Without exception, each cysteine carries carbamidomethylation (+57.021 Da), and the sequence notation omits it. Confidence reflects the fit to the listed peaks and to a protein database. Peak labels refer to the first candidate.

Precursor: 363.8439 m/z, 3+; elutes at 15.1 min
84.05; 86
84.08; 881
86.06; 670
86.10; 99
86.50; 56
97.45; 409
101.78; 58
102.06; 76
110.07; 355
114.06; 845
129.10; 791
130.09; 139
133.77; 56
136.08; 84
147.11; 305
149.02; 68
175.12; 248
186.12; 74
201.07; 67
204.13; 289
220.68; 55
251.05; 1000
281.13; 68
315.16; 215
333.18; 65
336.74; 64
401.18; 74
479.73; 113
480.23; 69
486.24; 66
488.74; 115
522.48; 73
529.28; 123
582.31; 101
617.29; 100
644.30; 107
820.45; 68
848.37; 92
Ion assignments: 147.11 is y1, 204.13 is y2, 333.18 is y3, 488.74 is y8 2+, 114.06 is b1, 129.10 is y1-H2O, 130.09 is y1-NH3, 186.12 is y2-H2O, 315.16 is y3-H2O, 479.73 is y8-H2O 2+, 480.23 is y8-NH3 2+, 86.06 is a1, 401.18 is internal DER, 529.28 is internal DERK, 84.05 is immonium E-H2O, 84.08 is immonium K-NH3, 102.06 is immonium E
Peptide: [Acetyl]-ADERKDEGK
Confidence in the match: firm
Close rivals: nothing close
PTMs: acetylation on the N-terminus; Formula: C43H72N14O19; Precursor mass error: +0.0 ppm; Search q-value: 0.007; Protein's organism: Mus musculus

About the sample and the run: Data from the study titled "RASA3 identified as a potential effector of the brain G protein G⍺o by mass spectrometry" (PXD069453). The sample was obtained from Mus musculus. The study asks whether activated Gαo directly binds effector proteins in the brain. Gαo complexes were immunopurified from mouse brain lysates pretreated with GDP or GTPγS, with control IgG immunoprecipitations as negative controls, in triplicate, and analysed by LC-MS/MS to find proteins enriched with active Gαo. Sample details: material: whole brain lysate immunoprecipitate; treatment: anti-Gαo IP, GDP; dose: 100 µM nucleotide; extract: gel plug in-gel tryptic digest. The protease here was trypsin. Spectra from Q Exactive Plus, fragmentation method HCD.